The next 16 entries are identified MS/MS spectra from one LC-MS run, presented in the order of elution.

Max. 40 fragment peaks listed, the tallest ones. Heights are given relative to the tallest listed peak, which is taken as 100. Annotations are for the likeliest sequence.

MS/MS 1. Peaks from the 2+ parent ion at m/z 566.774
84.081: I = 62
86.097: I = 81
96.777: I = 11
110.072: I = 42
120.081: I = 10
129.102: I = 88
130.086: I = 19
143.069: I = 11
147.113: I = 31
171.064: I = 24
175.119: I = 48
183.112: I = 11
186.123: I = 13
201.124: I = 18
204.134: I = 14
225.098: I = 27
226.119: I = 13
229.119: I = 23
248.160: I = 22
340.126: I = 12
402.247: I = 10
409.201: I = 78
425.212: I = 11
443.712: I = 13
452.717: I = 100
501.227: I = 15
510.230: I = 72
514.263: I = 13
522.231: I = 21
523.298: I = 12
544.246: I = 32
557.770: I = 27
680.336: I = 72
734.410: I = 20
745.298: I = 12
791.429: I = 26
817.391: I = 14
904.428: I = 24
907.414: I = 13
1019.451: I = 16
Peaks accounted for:
mz,ion
175.119,y1 +R
402.247,y3 +QV
680.336,y5 +DY
817.391,y6 +H
409.201,y6^2+
904.428,y7 +S
452.717,y7^2+
1019.451,y8 +D
510.230,y8^2+
229.119,b2 +ID
443.712,y7-18^2+
501.227,y8-18^2+
201.124,a2
557.770,parent-18^2+
225.098,internal-SH
340.126,internal-DSH
86.097,L/I immonium
110.072,H immonium
Candidate peptides:
1. IDSHDYQVR 99%

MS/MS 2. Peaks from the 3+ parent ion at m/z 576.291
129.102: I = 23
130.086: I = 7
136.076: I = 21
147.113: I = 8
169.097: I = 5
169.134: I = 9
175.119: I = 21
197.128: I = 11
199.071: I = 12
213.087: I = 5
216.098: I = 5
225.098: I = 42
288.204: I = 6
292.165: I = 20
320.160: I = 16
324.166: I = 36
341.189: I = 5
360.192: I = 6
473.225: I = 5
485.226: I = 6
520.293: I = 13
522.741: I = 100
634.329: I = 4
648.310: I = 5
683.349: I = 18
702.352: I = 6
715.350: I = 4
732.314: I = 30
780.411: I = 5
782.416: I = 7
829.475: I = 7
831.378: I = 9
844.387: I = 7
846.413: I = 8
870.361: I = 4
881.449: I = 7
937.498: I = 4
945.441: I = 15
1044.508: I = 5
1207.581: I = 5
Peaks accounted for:
mz,ion
147.113,y1 +K
341.189,y3 +GH
715.350,y6 +QM(+15.99)V
844.387,y7 +E
945.441,y8 +T
473.225,y8^2+
1044.508,y9 +V
1207.581,y10 +Y
702.352,y12^2+ +PV
225.098,b2 +SH
324.166,b3 +V
520.293,b5 +PV
683.349,b6 +Y
782.416,b7 +V
129.102,y1-18
130.086,y1-17
881.449,y8-64
169.134,internal-VP-28
197.128,internal-VP
360.192,internal-PVY
136.076,Y immonium
Candidate peptides:
1. SHVPVYVTEQM(+15.99)VGHK 99%

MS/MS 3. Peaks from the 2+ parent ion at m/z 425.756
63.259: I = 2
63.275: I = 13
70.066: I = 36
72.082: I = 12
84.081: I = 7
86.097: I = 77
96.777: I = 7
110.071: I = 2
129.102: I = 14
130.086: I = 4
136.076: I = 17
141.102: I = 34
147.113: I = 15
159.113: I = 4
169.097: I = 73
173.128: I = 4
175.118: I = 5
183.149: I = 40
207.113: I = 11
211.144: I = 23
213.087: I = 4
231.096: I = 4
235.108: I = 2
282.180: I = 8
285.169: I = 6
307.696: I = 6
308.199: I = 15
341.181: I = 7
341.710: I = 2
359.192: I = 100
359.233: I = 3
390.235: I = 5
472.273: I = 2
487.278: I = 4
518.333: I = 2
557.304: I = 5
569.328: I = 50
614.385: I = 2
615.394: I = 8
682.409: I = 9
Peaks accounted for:
mz,ion
147.113,y1 +K
359.192,y3 +PD
472.273,y4 +L
569.328,y5 +P
285.169,y5^2+
682.409,y6 +I
341.710,y6^2+
390.235,y7^2+ +P
169.097,b2 +AP
282.180,b3 +I
129.102,y1-18
130.086,y1-17
341.181,y3-18
141.102,a2
183.149,internal-PI-28
211.144,internal-PI
213.087,internal-PD
308.199,internal-PIP
518.333,internal-PIPLP
70.066,P immonium
84.081,K-17 immonium
86.097,L/I immonium
Candidate peptides:
1. APIPLPDK 99%

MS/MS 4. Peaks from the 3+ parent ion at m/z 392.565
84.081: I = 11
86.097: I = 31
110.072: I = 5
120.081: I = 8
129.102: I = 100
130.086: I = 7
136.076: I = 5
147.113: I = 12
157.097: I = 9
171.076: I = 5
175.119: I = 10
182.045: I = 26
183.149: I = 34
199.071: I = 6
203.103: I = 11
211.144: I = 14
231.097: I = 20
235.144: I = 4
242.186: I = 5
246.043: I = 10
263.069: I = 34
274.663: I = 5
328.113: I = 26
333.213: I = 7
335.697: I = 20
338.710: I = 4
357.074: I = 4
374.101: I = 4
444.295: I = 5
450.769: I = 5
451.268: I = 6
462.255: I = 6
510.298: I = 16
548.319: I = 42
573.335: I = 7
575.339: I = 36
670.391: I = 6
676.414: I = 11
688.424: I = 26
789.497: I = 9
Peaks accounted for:
mz,ion
175.119,y1 +R
451.268,y3 +YL
548.319,y4 +P
274.663,y4^2+
676.414,y5 +K
338.710,y5^2+
789.497,y6 +I
510.298,y8^2+ +TE
157.097,b2 +GV
450.769,y7-18^2+
129.102,a2
203.103,internal-TE-28
231.097,internal-TE
242.186,internal-IK
84.081,K-17 immonium
86.097,L/I immonium
136.076,Y immonium
Candidate peptides:
1. GVTEIKPYLR 99%

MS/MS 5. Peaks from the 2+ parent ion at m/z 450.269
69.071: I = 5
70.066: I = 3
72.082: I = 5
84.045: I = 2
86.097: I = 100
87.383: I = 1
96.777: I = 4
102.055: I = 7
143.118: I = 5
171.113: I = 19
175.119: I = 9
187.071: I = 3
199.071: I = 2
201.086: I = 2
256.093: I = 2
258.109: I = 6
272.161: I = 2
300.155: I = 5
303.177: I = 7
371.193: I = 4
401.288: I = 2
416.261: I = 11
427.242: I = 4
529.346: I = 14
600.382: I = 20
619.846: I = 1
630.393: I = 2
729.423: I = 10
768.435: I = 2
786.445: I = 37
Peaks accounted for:
mz,ion
175.119,y1 +R
303.177,y2 +Q
416.261,y3 +L
529.346,y4 +I
600.382,y5 +A
729.423,y6 +E
786.445,y7 +G
171.113,b2 +IG
300.155,b3 +E
371.193,b4 +A
768.435,y7-18
143.118,a2
272.161,a3
187.071,internal-GE
201.086,internal-EA
258.109,internal-GEA
84.045,E-18 immonium
86.097,L/I immonium
102.055,E immonium
Candidate peptides:
1. IGEAILQR 99%

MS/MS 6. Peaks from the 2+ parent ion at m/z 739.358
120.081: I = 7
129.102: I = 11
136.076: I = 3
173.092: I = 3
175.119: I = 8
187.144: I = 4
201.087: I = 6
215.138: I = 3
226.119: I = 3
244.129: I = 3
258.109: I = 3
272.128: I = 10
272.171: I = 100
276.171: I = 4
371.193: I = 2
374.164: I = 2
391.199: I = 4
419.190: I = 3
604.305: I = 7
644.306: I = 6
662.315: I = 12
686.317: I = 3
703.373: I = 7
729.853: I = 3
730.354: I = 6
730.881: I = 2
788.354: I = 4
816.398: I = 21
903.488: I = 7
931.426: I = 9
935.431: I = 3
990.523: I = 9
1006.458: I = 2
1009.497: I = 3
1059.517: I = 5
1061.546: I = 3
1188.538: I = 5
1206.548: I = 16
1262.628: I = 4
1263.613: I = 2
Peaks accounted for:
mz,ion
175.119,y1 +R
272.171,y2 +P
816.398,y7
931.426,y8 +D
1059.517,y9 +K
201.087,b2 +EA
272.128,b3 +A
419.190,b4 +F
662.315,b6 +KD
1206.548,b11
644.306,b6-18
1188.538,b11-18
173.092,a2
244.129,a3
391.199,a4
730.354,parent-18^2+
276.171,internal-FK
120.081,F immonium
Candidate peptides:
1. EAAFKDPANFDPR 99%

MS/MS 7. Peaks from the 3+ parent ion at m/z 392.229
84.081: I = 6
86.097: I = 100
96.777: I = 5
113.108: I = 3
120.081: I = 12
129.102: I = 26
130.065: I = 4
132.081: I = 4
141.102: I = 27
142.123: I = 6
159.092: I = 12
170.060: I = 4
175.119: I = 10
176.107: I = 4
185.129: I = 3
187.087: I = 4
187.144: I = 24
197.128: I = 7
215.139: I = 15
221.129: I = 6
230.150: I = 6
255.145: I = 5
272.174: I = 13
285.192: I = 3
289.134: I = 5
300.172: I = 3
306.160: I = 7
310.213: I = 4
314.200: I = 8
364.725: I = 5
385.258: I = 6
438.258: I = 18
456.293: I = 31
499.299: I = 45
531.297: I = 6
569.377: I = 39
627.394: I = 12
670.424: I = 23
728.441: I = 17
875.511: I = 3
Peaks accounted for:
mz,ion
175.119,y1 +R
499.299,y4 +PNL
627.394,y5 +K
314.200,y5^2+
728.441,y6 +T
364.725,y6^2+
875.511,y7 +F
438.258,y7^2+
531.297,y8^2+ +W
300.172,b2 +IW
272.174,a2
230.150,internal-TK
84.081,K-17 immonium
86.097,L/I immonium
120.081,F immonium
159.092,W immonium
Candidate peptides:
1. IWFTKPNLR 99%

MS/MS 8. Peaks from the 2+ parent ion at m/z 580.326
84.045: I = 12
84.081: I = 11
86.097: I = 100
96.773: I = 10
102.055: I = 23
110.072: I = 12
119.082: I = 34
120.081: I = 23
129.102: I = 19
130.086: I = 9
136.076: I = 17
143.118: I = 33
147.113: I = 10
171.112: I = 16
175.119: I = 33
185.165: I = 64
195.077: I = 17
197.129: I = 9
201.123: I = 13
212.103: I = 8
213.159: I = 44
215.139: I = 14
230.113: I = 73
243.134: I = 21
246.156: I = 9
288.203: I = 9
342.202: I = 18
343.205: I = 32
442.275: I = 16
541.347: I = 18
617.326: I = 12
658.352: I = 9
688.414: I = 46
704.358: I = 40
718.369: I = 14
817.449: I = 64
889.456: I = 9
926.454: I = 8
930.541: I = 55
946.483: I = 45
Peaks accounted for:
mz,ion
175.119,y1 +R
246.156,y2 +A
442.275,y4 +VP
541.347,y5 +V
688.414,y6 +F
930.541,y8 +LE
230.113,b2 +TQ
718.369,b6
817.449,b7 +V
212.103,b2-18
197.129,internal-VP
215.139,internal-LE-28
243.134,internal-LE
84.045,E-18 immonium
86.097,L/I immonium
102.055,E immonium
120.081,F immonium
Candidate peptides:
1. TQLEFVVPAR 99%

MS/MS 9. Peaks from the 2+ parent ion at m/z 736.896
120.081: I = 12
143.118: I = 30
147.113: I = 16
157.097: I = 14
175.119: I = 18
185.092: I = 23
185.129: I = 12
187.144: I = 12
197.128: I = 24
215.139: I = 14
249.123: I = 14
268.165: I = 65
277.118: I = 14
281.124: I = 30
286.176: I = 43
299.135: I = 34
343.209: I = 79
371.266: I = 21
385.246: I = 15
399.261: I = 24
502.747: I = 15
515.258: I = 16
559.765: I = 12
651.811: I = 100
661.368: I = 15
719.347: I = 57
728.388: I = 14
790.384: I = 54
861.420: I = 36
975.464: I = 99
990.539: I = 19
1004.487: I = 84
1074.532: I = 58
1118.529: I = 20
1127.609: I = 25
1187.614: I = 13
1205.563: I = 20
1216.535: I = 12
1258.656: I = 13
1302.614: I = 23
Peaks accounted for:
mz,ion
175.119,y1 +R
343.209,y3 +PA
515.258,y5 +GD
719.347,y7 +GF
790.384,y8 +A
861.420,y9 +A
975.464,y10 +N
1074.532,y11 +V
1187.614,y12 +L
1258.656,y13 +A
215.139,b2 +LT
286.176,b3 +A
399.261,b4 +L
197.128,b2-18
268.165,b3-18
187.144,a2
371.266,a4
728.388,parent-17^2+
185.129,internal-AL
385.246,internal-TALV
120.081,F immonium
Candidate peptides:
1. LTALVNAAGFGDPAR 99%

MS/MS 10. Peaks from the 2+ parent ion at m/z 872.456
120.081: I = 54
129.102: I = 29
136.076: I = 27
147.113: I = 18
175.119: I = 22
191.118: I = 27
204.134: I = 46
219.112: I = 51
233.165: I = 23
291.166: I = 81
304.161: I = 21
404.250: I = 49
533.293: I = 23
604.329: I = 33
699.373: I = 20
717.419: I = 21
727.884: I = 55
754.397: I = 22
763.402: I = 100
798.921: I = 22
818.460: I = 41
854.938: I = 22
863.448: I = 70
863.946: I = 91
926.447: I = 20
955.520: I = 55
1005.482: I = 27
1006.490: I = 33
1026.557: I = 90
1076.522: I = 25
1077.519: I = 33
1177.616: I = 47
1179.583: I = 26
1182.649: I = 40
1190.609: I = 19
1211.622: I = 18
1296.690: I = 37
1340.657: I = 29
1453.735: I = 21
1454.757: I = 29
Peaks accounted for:
mz,ion
147.113,y1 +K
204.134,y2 +G
291.166,y3 +S
404.250,y4 +L
1182.649,y12
1296.690,y13 +N
699.373,y14^2+ +T
1454.757,y15 +G
727.884,y15^2+
763.402,y16^2+ +A
798.921,y17^2+ +A
219.112,b2 +FA
1340.657,b14
1453.735,b15 +L
129.102,y1-18
754.397,y16-18^2+
191.118,a2
863.448,parent-18^2+
863.946,parent-17^2+
120.081,F immonium
Candidate peptides:
1. FAAGTNGIAHTLADLSGK 99%

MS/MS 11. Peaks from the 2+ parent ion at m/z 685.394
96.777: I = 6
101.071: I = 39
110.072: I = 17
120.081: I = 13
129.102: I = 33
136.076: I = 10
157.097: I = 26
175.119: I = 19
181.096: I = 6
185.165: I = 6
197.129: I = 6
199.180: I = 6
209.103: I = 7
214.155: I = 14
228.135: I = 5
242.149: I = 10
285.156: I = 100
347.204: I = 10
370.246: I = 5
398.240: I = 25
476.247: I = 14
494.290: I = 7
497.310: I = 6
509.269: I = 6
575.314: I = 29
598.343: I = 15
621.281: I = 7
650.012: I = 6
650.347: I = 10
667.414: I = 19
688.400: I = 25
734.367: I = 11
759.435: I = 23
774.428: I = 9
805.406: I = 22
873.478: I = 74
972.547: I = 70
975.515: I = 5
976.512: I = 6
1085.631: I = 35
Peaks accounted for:
mz,ion
175.119,y1 +R
347.204,y3 +TA
476.247,y4 +E
575.314,y5 +V
688.400,y6 +I
759.435,y7 +A
873.478,y8 +N
972.547,y9 +V
1085.631,y10 +I
157.097,b2 +GV
285.156,b3 +Q
398.240,b4 +I
497.310,b5 +V
598.343,y11-18^2+
129.102,a2
370.246,a4
214.155,internal-QI-28
228.135,internal-VQ
242.149,internal-QI
101.071,Q immonium
Candidate peptides:
1. GVQIVNAIVETAR 99%

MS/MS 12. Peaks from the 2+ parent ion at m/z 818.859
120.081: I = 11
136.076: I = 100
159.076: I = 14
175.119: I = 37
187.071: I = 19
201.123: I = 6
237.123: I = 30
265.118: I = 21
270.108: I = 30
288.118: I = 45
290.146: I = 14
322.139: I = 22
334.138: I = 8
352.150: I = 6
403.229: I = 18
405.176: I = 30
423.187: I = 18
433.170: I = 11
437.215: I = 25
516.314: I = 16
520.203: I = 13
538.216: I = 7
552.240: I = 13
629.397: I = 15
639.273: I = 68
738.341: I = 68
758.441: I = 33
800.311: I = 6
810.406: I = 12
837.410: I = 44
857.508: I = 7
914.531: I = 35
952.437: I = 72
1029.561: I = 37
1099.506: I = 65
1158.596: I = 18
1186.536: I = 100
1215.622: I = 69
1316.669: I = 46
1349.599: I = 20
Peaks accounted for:
mz,ion
175.119,y1 +R
290.146,y2 +D
437.215,y3 +F
552.240,y4 +D
639.273,y5 +S
738.341,y6 +V
837.410,y7 +V
952.437,y8 +D
1099.506,y9 +F
1186.536,y10 +S
1349.599,y11 +Y
187.071,b2 +AD
288.118,b3 +T
538.216,b5 +YS
800.311,b7 +FD
270.108,b3-18
433.170,b4-18
520.203,b5-18
159.076,a2
237.123,internal-TY-28
265.118,internal-TY
334.138,internal-TYS-18
352.150,internal-TYS
120.081,F immonium
136.076,Y immonium
Candidate peptides:
1. ADTYSFDVVSDFDR 99%

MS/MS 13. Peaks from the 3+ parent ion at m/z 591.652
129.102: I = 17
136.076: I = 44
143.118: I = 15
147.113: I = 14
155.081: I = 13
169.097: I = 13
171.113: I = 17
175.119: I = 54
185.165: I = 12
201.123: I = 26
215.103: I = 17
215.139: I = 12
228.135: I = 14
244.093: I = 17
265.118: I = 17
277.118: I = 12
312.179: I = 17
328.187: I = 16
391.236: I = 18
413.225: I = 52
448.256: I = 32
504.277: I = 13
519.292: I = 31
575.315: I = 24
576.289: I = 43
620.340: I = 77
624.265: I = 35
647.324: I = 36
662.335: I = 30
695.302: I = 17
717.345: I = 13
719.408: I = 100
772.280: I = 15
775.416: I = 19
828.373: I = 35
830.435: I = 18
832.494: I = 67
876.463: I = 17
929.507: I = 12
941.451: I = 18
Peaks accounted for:
mz,ion
147.113,y1 +K
391.236,y3 +PF
448.256,y4 +G
519.292,y5 +A
620.340,y6 +T
719.408,y7 +V
832.494,y8 +L
215.103,b2 +VD
328.187,b3 +L
828.373,b8
941.451,b9 +I
129.102,y1-18
Candidate peptides:
1. VDLAEGDQILVTAGPFK 99%

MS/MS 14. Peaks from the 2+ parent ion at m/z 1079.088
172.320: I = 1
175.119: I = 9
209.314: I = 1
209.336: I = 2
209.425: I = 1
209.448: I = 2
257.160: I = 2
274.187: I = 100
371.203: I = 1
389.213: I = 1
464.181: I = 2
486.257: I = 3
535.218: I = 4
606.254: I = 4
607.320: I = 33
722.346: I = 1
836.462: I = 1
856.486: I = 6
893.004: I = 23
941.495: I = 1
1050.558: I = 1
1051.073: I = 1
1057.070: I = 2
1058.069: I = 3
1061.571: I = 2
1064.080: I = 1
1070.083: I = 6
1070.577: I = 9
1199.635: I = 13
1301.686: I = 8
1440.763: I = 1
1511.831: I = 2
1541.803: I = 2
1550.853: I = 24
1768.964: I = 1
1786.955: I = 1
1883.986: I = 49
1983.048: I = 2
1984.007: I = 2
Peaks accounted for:
mz,ion
175.119,y1 +R
274.187,y2 +V
389.213,y3 +D
607.320,y5 +FA
722.346,y6 +D
1301.686,y12
836.462,y15^2+ +ITR
893.004,y16^2+ +I
486.257,b5
856.486,b8 +ITR
1550.853,b15
1768.964,b17 +FA
1883.986,b18 +D
1983.048,b19 +V
257.160,y2-17
371.203,y3-18
1440.763,y13-17
1541.803,y14-17
1070.083,parent-18^2+
1070.577,parent-17^2+
Candidate peptides:
1. GISDIITRPGLVNVDFADVR 90%

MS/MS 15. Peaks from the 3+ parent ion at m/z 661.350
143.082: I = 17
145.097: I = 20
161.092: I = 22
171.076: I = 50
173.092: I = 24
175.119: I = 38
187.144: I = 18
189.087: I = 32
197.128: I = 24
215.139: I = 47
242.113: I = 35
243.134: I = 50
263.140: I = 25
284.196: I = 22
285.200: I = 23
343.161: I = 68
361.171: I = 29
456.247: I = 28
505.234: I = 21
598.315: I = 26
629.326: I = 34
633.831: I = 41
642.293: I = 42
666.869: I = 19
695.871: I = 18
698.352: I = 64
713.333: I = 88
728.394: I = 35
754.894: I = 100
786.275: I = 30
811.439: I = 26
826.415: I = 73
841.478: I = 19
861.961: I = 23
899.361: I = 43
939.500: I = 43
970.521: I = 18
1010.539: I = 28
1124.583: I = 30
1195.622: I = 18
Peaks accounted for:
mz,ion
175.119,y1 +R
505.234,y4 +NSE
642.293,y5 +H
713.333,y6 +A
826.415,y7 +I
939.500,y8 +L
1010.539,y9 +A
1124.583,y10 +N
1195.622,y11 +A
598.315,y11^2+
633.831,y12^2+ +A
698.352,y13^2+ +E
754.894,y14^2+ +L
811.439,y15^2+ +I
861.961,y16^2+ +T
189.087,b2 +ST
361.171,b4 +AT
171.076,b2-18
242.113,b3-18
343.161,b4-18
456.247,b5-18
161.092,a2
143.082,internal-AA
145.097,internal-TA-28
173.092,internal-TA
187.144,internal-TI-28
197.128,internal-TI-18
215.139,internal-TI
243.134,internal-LE
Candidate peptides:
1. STATILEAANALIAHNSER 99%

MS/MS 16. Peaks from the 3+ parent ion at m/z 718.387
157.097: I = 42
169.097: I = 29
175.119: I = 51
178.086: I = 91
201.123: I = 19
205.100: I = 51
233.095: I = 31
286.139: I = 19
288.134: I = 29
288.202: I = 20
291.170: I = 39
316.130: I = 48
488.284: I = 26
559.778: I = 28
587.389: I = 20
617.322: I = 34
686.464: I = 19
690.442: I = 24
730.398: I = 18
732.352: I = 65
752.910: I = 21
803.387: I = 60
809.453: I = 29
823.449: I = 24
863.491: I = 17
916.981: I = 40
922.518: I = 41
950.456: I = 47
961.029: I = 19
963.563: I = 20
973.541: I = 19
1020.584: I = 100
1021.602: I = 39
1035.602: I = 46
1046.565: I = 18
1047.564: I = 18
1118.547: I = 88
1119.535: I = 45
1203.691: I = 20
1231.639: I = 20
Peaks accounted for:
mz,ion
175.119,y1 +R
288.202,y2 +L
488.284,y4 +AE
617.322,y5 +E
732.352,y6 +D
803.387,y7 +A
950.456,y8 +F
1118.547,y10 +PA
559.778,y10^2+
1231.639,y11 +L
961.029,y17^2+
233.095,b2 +TM
823.449,b7
922.518,b8 +V
1035.602,b9 +L
1203.691,b11 +PA
205.100,a2
169.097,internal-PA
1119.535,y10 isotope
Candidate peptides:
1. TMLNLLHVLPAFADEAELR 99%

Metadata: Protease: trypsin. Precursors were fragmented using HCD; instrument: Q Exactive.